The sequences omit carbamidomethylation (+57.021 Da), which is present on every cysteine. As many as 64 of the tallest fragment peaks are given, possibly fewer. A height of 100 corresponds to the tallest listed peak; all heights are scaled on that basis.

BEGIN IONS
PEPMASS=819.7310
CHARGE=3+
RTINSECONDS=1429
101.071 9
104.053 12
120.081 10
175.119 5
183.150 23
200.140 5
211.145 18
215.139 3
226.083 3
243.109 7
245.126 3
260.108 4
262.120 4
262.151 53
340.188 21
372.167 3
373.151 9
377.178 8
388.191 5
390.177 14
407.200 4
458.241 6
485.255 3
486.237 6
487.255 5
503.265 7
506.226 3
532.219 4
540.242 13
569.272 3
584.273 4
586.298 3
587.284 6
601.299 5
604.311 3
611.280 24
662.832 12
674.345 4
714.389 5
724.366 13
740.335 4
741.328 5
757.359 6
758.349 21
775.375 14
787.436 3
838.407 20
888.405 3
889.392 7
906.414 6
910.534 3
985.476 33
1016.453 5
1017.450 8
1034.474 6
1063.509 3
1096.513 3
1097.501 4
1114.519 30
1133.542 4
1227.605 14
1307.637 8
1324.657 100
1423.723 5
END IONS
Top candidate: QNFITNGMQVPLEFNLAYDSR 99%
Molecular formula: C109H165N29O34S
Precursor mass error: -3.4 ppm
Matched intensity: 90%
Protein's organism: Vibrio cholerae
Observed mass: 2456.171 Da
Fragment ions: 101.071 a1, 104.053 M immonium, 120.081 F immonium, 175.119 y1, 183.150 internal PL-CO, 211.145 internal PL, 215.139 internal IT, 226.083 b2-NH3, 243.109 b2, 245.126 y2-NH3, 260.108 internal MQ, 262.120 internal NF, 262.151 y2, 340.188 internal PLE, 372.167 b3-H2O, 373.151 b3-NH3, 377.178 y3, 390.177 b3, 485.255 b4-H2O, 486.237 b4-NH3, 487.255 internal PLEF, 503.265 b4, 540.242 y4, 586.298 b5-H2O, 587.284 b5-NH3, 601.299 internal PLEFN, 604.311 b5, 611.280 y5, 662.832 y11(2+), 724.366 y6, 757.359 b7-H2O, 758.349 b7-NH3, 775.375 b7, 838.407 y7, 888.405 b8-H2O, 889.392 b8-NH3, 906.414 b8, 985.476 y8, 1017.450 b9-NH3, 1034.474 b9, 1096.513 y9-H2O, 1097.501 y9-NH3, 1114.519 y9, 1133.542 b10, 1227.605 y10, 1307.637 y11-NH3, 1324.657 y11, 1423.723 y12

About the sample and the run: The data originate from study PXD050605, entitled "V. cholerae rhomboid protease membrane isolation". organism=Vibrio cholerae O1 biovar El Tor str. N16961. Cells lysed by French Press, membranes pelleted by ultracentrifugation, SDS-PAGE gel cut into 10 bands, in-gel trypsin digestion, nanoLC-MS/MS on Orbitrap Fusion Lumos, data-dependent acquisition. Recorded for this sample: strain: N16961; material: membrane fraction; fraction: gel band 10. Proteins were digested with trypsin. The mass spectrometer was Orbitrap Fusion Lumos.